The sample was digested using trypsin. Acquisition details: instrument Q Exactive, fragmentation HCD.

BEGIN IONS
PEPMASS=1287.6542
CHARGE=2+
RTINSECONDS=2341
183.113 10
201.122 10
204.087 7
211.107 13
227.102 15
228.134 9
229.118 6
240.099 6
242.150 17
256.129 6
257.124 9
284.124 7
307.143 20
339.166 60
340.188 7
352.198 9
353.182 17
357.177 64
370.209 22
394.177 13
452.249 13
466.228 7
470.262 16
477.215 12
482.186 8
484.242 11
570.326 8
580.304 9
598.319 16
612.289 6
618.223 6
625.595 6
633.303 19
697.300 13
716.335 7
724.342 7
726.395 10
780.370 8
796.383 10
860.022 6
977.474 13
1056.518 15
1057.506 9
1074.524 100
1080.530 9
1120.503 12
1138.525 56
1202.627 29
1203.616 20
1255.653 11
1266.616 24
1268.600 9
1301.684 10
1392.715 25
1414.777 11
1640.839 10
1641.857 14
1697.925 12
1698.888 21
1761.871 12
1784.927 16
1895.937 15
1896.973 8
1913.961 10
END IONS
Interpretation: EVQLQQSGPELVKPGASVK(+58.01)M(+15.99)SC(+57.02)K
Confidence: unlikely
Runners-up: EVQLQQSGPELVKP(+15.99)GASVK(+58.01)MSC(+57.02)K - unlikely
Measured neutral mass: 2573.294 Da
Peak identities under the best match: a2 201.122 | b2-H2O 211.107 | b2 229.118 | int. GPE 284.124 | y2 307.143 | b3-H2O 339.166 | int. PEL 340.188 | b3 357.177 | int. QLQ 370.209 | y3 394.177 | b4-H2O 452.249 | b4 470.262 | y4-CH4SO 477.215 | a5 570.326 | b5-H2O 580.304 | b5 598.319 | b7-NH3 796.383 | y9-CH4SO 977.474 | y10-CH4SO 1074.524 | y10-H2O 1120.503 | y10 1138.525 | prec-CH4SO²⁺ 1255.653 | y11 1266.616 | y12-CH4SO 1301.684 | y13-CH4SO 1414.777 | y16 1761.871 | y17-CH4SO 1784.927